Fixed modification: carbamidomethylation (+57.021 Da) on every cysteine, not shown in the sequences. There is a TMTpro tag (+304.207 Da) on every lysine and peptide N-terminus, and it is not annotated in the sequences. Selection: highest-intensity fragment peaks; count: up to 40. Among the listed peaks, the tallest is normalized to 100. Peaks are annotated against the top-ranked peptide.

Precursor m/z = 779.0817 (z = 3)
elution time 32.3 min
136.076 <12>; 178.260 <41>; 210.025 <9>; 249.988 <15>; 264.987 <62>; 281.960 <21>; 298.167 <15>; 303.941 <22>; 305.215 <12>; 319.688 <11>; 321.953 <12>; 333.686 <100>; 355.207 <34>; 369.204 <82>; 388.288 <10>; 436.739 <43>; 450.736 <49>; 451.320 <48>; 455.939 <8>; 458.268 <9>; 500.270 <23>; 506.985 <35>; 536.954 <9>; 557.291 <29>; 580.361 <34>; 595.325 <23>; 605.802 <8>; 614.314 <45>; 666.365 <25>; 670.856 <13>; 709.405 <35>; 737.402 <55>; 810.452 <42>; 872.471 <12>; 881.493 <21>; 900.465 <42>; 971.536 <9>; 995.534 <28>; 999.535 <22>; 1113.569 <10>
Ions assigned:
y1: 451.320
y2: 580.361
y3: 709.405
y3++: 355.207
y4: 810.452
y5: 881.493
y6: 995.534
b1: 458.268
b2: 595.325
b2++: 298.167
b3: 666.365
b3++: 333.686
b4: 737.402
b4++: 369.204
b5: 900.465
b5++: 450.736
b6: 999.535
b6++: 500.270
b7: 1113.569
b7++: 557.291
b8++: 614.314
b9++: 670.856
b8-NH3++: 605.802
a5: 872.471
a6: 971.536
Imm-Y: 136.076
whole tag: 305.215
Assignment: H(ox)HAAYVNNLNATEEK (85%); something unlisted (15%)
Chemical formula: C89[13C]14H161N25[15N]4O32
Calculated monoisotopic mass: 2334.2214 Da
Precursor mass error: +0.8 ppm
Matched intensity: 74%
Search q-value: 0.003
Species: Mus musculus
Precursor neutral mass: 2334.223 Da

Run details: The sample was sourced from Mus musculus. Recorded for this sample: material: heart. Proteolysis: trypsin. These are HCD spectra acquired on Orbitrap Fusion Lumos.